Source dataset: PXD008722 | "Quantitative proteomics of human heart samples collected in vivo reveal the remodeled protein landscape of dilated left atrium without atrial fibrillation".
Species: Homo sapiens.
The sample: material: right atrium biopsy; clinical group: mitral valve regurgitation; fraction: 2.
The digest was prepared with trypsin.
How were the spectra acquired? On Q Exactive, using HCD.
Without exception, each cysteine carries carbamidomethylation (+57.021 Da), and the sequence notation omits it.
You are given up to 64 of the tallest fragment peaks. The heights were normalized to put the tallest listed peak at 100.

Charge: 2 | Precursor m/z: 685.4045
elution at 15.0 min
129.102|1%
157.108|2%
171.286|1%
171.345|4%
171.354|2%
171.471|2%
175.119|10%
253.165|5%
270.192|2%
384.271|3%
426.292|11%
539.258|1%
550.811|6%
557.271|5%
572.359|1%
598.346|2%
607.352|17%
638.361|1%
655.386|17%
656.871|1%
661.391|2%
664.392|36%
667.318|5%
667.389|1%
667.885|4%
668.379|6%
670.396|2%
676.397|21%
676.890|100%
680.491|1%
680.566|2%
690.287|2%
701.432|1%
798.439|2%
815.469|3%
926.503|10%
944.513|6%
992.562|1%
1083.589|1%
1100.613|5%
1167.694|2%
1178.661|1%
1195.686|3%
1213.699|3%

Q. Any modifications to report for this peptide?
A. No, none to report.

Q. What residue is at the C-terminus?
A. Arginine, symbol R.

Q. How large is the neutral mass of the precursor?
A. Applying (m/z − 1.00728) × 2 yields 1368.794 Da.

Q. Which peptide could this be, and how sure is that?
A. LRRENQVLSVR
Confidence in the match: high, 99%

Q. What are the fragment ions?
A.
- y1-H2O, 157.11
- y1, 175.12
- b2-NH3, 253.17
- b2, 270.19
- b3, 426.29
- y9²⁺, 550.81
- b10²⁺, 598.35
- precursor-H2O²⁺, 676.40
- precursor-NH3²⁺, 676.89
- y6, 701.43
- y7-NH3, 798.44
- y7, 815.47
- y8-H2O, 926.50
- y8, 944.51
- b8-NH3, 992.56
- y9-NH3, 1083.59
- y9, 1100.61
- a10, 1167.69
- b10-NH3, 1178.66
- b10, 1195.69

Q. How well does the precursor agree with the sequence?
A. Error in ppm: -0.4 (calculated m/z 685.4048).